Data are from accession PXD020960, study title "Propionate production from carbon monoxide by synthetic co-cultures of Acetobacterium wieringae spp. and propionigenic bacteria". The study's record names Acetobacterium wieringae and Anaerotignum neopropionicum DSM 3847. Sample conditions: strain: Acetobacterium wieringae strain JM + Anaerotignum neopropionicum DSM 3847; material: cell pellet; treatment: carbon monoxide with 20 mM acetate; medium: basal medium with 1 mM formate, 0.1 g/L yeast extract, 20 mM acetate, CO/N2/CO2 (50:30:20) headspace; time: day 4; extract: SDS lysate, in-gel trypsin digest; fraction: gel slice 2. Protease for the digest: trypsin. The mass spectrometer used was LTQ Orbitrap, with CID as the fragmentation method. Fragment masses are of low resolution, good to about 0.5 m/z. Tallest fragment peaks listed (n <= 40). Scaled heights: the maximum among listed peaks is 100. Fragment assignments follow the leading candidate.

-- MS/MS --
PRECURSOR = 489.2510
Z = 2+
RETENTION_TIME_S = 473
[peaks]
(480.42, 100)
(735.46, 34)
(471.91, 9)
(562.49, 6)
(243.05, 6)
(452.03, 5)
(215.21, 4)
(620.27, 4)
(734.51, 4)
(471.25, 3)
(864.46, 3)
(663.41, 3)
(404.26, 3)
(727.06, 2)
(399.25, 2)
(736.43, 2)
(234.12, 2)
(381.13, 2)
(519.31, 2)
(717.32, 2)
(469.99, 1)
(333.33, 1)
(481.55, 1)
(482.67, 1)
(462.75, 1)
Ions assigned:
- y2, 234.12
- y3, 333.33
- b4-NH3, 399.25
- y4, 404.26
- precursor-H2O++, 480.42
- y6, 562.49
- y7, 663.41
- y8, 734.51
What it could be:
1. QDATASAVSK | 99%
Elemental formula: C39H68N12O17
Calculated monoisotopic mass: 976.4825 Da
Backbone bonds with an ion: 6 of 9
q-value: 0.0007
Residues the ladder does not order: Q1-D2, A5-S6, S9-K10